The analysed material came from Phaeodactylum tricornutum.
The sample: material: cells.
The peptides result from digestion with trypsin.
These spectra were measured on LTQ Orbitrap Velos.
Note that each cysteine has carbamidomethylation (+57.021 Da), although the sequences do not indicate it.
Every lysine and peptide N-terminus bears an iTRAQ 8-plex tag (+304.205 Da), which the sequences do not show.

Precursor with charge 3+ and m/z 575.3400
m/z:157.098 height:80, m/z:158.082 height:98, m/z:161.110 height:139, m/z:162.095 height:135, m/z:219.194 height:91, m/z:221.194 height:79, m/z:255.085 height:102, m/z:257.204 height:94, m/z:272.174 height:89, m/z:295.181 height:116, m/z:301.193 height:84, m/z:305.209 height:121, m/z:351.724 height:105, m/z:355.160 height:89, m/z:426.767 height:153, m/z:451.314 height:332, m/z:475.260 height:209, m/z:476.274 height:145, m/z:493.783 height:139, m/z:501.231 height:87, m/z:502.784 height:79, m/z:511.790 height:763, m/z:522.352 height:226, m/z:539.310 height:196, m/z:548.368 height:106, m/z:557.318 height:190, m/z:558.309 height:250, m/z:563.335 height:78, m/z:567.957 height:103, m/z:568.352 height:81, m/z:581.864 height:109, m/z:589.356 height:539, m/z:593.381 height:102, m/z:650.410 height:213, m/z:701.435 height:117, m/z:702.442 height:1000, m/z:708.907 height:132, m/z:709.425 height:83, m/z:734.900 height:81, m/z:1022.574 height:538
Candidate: GNIIPSSTGAAK, 99%
Mods: only the fixed ones | Chemical formula: C61[13C]14H130N20[15N]2O23 | Calculated mass: 1723.0090 Da | Precursor mass error: -6.2 ppm | Intensity explained: 55% | Backbone bonds with an ion: 7 of 11 | From protein: Glyceraldehyde-3-phosphate dehydrogenase (GapC1, Q9M7R4) | Location: 243-254
Peak labels:
m/z:157.098 height:80 ion:?, m/z:158.082 height:98 ion:?, m/z:161.110 height:139 ion:?, m/z:162.095 height:135 ion:?, m/z:219.194 height:91 ion:?, m/z:221.194 height:79 ion:?, m/z:255.085 height:102 ion:?, m/z:257.204 height:94 ion:?, m/z:272.174 height:89 ion:?, m/z:295.181 height:116 ion:?, m/z:301.193 height:84 ion:?, m/z:305.209 height:121 ion:cleaved tag, m/z:351.724 height:105 ion:?, m/z:355.160 height:89 ion:?, m/z:426.767 height:153 ion:?, m/z:451.314 height:332 ion:y1+, m/z:475.260 height:209 ion:?, m/z:476.274 height:145 ion:b2+, m/z:493.783 height:139 ion:?, m/z:501.231 height:87 ion:int(PSSTGA), m/z:502.784 height:79 ion:y8-H2O++, m/z:511.790 height:763 ion:y8++, m/z:522.352 height:226 ion:y2+, m/z:539.310 height:196 ion:?, m/z:548.368 height:106 ion:?, m/z:557.318 height:190 ion:?, m/z:558.309 height:250 ion:?, m/z:563.335 height:78 ion:?, m/z:567.957 height:103 ion:?, m/z:568.352 height:81 ion:?, m/z:581.864 height:109 ion:?, m/z:589.356 height:539 ion:b3+, m/z:593.381 height:102 ion:y3+, m/z:650.410 height:213 ion:y4+, m/z:701.435 height:117 ion:?, m/z:702.442 height:1000 ion:b4+, m/z:708.907 height:132 ion:?, m/z:709.425 height:83 ion:?, m/z:734.900 height:81 ion:?, m/z:1022.574 height:538 ion:y8+